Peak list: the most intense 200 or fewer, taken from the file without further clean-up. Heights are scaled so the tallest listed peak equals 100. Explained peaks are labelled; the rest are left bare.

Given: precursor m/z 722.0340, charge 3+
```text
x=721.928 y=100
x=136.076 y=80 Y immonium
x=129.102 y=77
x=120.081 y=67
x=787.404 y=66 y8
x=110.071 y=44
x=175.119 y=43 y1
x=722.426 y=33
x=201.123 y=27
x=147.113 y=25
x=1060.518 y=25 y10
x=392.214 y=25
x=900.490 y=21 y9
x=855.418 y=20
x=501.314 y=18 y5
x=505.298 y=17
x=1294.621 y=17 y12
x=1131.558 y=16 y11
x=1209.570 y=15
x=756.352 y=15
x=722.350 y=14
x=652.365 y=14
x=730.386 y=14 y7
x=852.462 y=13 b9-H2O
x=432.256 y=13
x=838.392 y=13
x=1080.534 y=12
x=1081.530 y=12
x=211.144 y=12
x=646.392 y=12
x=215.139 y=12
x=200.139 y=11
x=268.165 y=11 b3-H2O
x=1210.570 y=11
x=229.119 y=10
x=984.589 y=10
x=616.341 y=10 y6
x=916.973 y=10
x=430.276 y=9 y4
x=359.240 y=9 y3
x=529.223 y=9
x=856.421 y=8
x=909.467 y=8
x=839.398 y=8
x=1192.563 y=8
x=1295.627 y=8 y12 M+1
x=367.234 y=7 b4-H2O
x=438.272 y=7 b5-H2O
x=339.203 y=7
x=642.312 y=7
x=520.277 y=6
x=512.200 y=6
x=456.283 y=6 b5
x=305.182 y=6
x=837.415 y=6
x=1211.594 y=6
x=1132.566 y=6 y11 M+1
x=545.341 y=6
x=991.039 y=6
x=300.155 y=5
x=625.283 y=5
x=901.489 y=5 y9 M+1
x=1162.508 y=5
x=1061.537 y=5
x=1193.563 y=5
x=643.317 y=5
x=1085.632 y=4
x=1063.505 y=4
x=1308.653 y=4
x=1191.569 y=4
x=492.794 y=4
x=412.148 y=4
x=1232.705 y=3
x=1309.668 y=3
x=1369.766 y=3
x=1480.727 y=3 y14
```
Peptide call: LATVAPMSVYAC[Carbamidomethyl]LGNDAAAIR - almost certain, 99%
Formula: C93H154N26O29S2 | Theoretical neutral mass: 2163.0816 Da | Matched intensity: 33% | From protein: Nucleoporin NUP188 (NUP188, Q5SRE5) | Position in protein: 878-898 | Taxon: Homo sapiens | Precursor neutral mass: 2163.080 Da | Residues the ladder does not order: L1-A5, P6-M7, S8-V9, A19-I20

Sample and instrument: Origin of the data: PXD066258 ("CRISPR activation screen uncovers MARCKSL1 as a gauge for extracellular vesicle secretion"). The sample material stems from Homo sapiens. The study asks how cells balance plasma membrane budding and late endosome fusion in extracellular vesicle release, following up a CRISPRa screen that identified MARCKSL1 as a regulator of CD63 surface display. These runs are gel bands from TurboID proximity biotinylation pull-downs used to find MARCKSL1 interaction partners in human cells. Cleavage enzyme: trypsin. Fragmentation mode: HCD.